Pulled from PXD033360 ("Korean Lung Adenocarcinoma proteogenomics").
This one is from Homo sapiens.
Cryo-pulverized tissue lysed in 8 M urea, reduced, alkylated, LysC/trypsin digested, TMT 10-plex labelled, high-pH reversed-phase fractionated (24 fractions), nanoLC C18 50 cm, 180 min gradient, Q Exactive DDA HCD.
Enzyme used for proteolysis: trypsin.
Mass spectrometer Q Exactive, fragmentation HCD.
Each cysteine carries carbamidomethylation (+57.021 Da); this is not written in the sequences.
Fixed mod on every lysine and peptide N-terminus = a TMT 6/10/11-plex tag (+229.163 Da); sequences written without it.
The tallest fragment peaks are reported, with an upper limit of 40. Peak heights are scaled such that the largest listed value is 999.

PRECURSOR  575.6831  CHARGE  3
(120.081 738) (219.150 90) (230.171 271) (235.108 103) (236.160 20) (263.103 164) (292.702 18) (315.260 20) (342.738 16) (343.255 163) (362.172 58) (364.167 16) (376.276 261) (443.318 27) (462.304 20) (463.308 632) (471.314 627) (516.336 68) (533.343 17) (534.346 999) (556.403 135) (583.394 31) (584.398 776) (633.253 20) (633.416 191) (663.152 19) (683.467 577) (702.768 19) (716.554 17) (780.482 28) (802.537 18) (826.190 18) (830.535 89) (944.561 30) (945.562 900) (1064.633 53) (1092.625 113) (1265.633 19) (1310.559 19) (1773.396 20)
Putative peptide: LQIVFDFVASK (prob. 0.99)
Molecular formula: C77[13C]8H135N15[15N]2O20; Monoisotopic mass: 1724.0278 Da; Share of listed intensity explained: 94%; Protein's organism: Homo sapiens; Measured neutral mass: 1724.027 Da; Residues the ladder does not order: none
Matched peaks: 376.276 y1; 463.308 y2; 534.346 y3; 633.416 y4; 780.482 y5; 343.255 b1; 471.314 b2; 584.398 b3; 683.467 b4; 830.535 b5; 945.562 b6; 1092.625 b7; 516.336 y3-18; 315.260 a1; 443.318 a2; 556.403 a3; 802.537 a5; 1064.633 a7; 235.108 int(FD-28); 263.103 int(FD); 362.172 int(VFD); 120.081 imm. F; 230.171 intact tag